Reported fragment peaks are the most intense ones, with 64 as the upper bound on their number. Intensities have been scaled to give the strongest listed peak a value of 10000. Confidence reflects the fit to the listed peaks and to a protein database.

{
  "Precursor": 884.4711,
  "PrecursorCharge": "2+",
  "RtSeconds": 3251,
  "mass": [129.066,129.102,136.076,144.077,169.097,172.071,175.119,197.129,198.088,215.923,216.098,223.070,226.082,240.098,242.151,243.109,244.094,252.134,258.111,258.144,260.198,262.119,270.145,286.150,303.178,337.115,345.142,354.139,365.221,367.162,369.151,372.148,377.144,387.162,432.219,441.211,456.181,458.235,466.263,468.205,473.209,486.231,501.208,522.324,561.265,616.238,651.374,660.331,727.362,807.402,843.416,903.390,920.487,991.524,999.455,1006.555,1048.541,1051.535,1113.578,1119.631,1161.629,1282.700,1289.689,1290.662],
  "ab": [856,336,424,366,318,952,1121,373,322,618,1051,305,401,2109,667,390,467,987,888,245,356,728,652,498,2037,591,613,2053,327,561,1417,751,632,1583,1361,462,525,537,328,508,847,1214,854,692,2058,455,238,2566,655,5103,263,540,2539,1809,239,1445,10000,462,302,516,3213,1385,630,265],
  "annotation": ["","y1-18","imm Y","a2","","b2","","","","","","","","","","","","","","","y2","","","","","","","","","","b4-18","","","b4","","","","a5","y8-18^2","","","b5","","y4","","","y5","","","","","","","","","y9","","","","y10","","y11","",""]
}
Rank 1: (cam)-GGSQVYIGNALEYVLK (prob. 0.75)

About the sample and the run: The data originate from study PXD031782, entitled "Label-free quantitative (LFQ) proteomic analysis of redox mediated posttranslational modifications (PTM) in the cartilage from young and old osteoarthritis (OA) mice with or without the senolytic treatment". The sample derives from Mus musculus. Proteins were cut into peptides with trypsin. Note that the instrument was Q Exactive HF.